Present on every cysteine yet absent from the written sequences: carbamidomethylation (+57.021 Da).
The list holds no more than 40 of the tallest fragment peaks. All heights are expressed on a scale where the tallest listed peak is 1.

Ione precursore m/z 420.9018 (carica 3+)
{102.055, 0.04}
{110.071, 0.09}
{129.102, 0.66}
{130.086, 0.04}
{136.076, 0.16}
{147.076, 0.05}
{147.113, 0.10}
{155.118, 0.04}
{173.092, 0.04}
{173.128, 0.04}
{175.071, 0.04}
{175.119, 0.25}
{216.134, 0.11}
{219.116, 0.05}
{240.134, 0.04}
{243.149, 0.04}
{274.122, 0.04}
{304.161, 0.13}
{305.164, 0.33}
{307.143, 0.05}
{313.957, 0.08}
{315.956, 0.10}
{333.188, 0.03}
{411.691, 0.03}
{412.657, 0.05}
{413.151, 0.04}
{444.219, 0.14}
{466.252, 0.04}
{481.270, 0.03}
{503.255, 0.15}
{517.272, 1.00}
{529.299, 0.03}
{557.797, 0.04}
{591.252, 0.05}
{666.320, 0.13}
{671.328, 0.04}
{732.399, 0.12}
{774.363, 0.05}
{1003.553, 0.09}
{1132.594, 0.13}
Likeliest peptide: KEATVSKPSASR (0.99)
Modified residues: none; Monoisotopic mass: 1259.6834 Da; Precursor mass error: +0.2 ppm; Bonds covered: 6 of 11; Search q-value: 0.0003; Measured neutral mass: 1259.684 Da
Fragment annotation: 102.055 (imm. E) | 175.119 (y1+) | 240.134 (b2-H2O+) | 333.188 (y3+) | 517.272 (y5+) | 529.299 (b5+) | 557.797 (y11-H2O++) | 732.399 (y7+) | 1003.553 (y10+) | 1132.594 (y11+)

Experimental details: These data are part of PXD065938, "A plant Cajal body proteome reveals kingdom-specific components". Source species: Nicotiana benthamiana. The study isolates plant Cajal bodies from Nicotiana benthamiana leaves by fluorescence-activated nuclei and particle sorting of coilin-GFP-labelled particles and profiles them by label-free proteomics against nuclear input and negative-control samples. TurboID proximity labelling with Cajal body proteins as baits, against free TurboID, complements the isolated proteome. The deposited runs are search-engine peak list partitions, each pooling spectra from all samples of one experiment. The sample: material: leaf nuclear fractions and isolated Cajal bodies; extract: fluorescence-activated sorted nuclei and particles, crosslink reversed; method: label-free, Orbitrap Exploris 480, top20 HCD; pooled peak list. Digestion of the proteins employed trypsin. These are deconvoluted peaks, so an ion of higher charge, the precursor included, can appear at its 1+ m/z.